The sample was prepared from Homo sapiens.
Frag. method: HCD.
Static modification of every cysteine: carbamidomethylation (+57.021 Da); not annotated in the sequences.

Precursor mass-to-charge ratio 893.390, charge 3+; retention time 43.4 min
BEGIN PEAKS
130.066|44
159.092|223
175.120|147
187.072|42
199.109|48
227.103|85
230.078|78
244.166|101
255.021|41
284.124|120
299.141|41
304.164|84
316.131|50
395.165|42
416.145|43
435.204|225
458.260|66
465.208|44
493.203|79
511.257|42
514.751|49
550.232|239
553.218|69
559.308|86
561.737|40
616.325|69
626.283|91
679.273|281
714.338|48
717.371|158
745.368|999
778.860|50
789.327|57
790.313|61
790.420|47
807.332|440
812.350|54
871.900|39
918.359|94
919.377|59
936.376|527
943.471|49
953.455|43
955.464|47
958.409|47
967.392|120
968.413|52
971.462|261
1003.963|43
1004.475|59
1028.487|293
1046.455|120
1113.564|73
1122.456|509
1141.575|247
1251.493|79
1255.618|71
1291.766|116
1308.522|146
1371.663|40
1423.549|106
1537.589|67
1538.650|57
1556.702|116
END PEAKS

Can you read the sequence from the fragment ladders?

The 3+ precursor at m/z 893.390 corresponds to a neutral mass of 2677.148 Da.

Take water plus a proton (19.018) as the start and read the y series from the C-terminus:
y1 175.120: +156.102 = R
y2 304.164: +129.044 = E
y3 435.204: +131.040 = M
y4 550.232: +115.028 = D
y5 679.273: +129.041 = E
y6 807.332: +128.059 = Q
y7 936.376: +129.044 = E
y8 1122.456: +186.080 = W
y9 1251.493: +129.037 = E
y10 1308.522: +57.029 = G
y11 1423.549: +115.027 = D
y12 1537.589: +114.040 = N
From the last y ion to the intact peptide (MH+): 1140.57 = residues not identified by this step

b ladder, starting at 1.007 for a proton, read from the N-terminus:
b? 458.260: +457.253 = residues not identified by this step
b? 559.308: +101.048 = T
b? 616.325: +57.017 = G
b? 745.368: +129.043 = E
b? 971.462: +226.094 = a gap that could be E + P
b? 1028.487: +57.025 = G
b? 1141.575: +113.088 = L/I
b? 1255.618: +114.043 = N
b? 1556.702: +301.084 = residues not identified by this step

Combined: [gap 457.253]TGE[gap 226.094]GLNDGEWEQEDMER. These steps give only the mass of each gap. L is written for L/I.

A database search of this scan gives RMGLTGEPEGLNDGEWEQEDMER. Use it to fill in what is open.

RMGL weighs 457.247, for the gap of 457.253.
PE weighs 226.095, for the gap of 226.094.
Calculated mass 2677.138 Da; observed 2677.148 Da.

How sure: 99%
Identified fragments: imm. W 159.092, y1 175.120, internal-GE 187.072, internal-EP-CO 199.109, internal-EP 227.103, internal-ND 230.078, internal-GEP 284.124, y2 304.164, internal-EW 316.131, y6-H2O++ 395.165, internal-NDGE 416.145, y3 435.204, b4 458.260, internal-PEGLN 511.257, b10++ 514.751, y4 550.232, y8-NH3++ 553.218, b5 559.308, y8++ 561.737, b6 616.325, internal-PEGLND 626.283, y5 679.273, b14++ 714.338, a7 717.371, b7 745.368, b15++ 778.860, y6-H2O 789.327, y6-NH3 790.313, y6 807.332, b16++ 871.900, y7-H2O 918.359, y7 936.376, a9 943.471, b9-H2O 953.455, y16-H2O++ 958.409, y16++ 967.392, b9 971.462, b10 1028.487, y8 1122.456, b11 1141.575, y9 1251.493, b12 1255.618, y10 1308.522, y11 1423.549, y12 1537.589, b15 1556.702